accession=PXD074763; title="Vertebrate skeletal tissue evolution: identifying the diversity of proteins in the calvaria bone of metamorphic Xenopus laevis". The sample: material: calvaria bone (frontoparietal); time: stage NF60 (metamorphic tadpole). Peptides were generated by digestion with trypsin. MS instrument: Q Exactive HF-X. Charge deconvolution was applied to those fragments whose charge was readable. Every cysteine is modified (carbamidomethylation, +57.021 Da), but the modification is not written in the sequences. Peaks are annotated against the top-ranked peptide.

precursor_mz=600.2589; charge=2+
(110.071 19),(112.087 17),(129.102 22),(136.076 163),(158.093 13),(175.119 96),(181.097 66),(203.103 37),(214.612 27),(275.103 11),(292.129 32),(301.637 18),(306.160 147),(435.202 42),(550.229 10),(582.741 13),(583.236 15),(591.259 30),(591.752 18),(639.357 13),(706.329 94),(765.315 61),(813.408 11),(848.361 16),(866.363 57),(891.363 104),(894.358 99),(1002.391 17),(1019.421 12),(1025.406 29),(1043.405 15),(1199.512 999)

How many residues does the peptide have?
Its length is 9 residues.

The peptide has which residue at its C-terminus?
Arginine (R)

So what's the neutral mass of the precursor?
First m/z − 1.00728, then × 2: 1198.503 Da.

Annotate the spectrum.
- immonium R-NH3, 112.087
- immonium Y, 136.076
- y1-NH3, 158.093
- y1, 175.119
- b2-NH3, 275.103
- b2, 292.129
- y2, 306.160
- y3, 435.202
- y4, 550.229
- precursor-H2O 2+, 591.259
- y5, 706.329
- b6, 765.315
- a7, 866.363
- y7-NH3, 891.363
- b7, 894.358
- y8-NH3, 1019.421
- b8, 1025.406
- precursor, 1199.512

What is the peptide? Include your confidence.
YQSDRDEMR
Estimated probability: 99%

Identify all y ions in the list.
y1, y2, y3, y4 and y5.

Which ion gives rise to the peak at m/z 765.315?
m/z: 765.315 | Ion: b6 | Description: the first 6 residues (YQSDRD), charge 1+